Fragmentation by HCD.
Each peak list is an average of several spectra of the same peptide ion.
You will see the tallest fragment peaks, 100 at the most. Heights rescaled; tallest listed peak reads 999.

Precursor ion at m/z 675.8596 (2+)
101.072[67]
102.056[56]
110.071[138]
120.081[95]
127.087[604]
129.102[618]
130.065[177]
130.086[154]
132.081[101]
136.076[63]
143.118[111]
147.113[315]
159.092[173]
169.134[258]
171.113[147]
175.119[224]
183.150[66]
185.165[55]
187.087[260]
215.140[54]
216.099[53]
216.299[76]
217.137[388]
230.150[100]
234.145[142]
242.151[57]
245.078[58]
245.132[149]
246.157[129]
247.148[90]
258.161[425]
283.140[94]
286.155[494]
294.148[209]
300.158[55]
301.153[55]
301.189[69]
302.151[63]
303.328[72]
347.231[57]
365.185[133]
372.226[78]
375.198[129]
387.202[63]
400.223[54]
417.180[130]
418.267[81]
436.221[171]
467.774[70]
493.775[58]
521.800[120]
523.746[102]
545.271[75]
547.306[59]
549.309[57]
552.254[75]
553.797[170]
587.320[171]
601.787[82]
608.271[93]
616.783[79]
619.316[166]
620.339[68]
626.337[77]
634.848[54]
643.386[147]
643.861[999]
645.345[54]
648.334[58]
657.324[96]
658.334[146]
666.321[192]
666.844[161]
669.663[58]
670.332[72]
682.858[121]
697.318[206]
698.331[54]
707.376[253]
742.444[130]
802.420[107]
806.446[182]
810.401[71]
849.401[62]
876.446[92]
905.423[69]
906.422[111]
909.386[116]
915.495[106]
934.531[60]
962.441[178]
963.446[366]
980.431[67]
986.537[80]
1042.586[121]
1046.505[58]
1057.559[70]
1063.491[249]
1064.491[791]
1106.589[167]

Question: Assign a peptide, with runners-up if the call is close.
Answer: LMGDKVSAIAAM(+15.99)K
Conf.: 0.99

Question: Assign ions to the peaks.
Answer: 129.102 -> y1-H2O, 130.086 -> y1-NH3, 147.113 -> y1, 217.137 -> a2, 230.150 -> y2-CH4SO, 245.132 -> b2, 294.148 -> y2, 301.153 -> internal-GDK, 301.189 -> y3-CH4SO, 302.151 -> b3, 365.185 -> y3, 372.226 -> y4-CH4SO, 400.223 -> internal-GDKV, 417.180 -> b4, 436.221 -> y4, 467.774 -> y9 2+, 493.775 -> b10 2+, 521.800 -> y11-CH4SO 2+, 545.271 -> b5, 549.309 -> y5, 553.797 -> y11 2+, 587.320 -> y12-CH4SO 2+, 619.316 -> y12 2+, 620.339 -> y6, 626.337 -> b6-H2O, 643.386 -> y7-CH4SO, 643.861 -> parent-CH4SO 2+, 666.844 -> parent-H2O 2+, 707.376 -> y7, 742.444 -> y8-CH4SO, 802.420 -> b8, 806.446 -> y8, 915.495 -> b9, 934.531 -> y9, 986.537 -> b10, 1042.586 -> y11-CH4SO, 1057.559 -> b11, 1106.589 -> y11

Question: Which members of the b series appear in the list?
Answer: b2, b3, b4, b5, b8, b9, b10 and b11.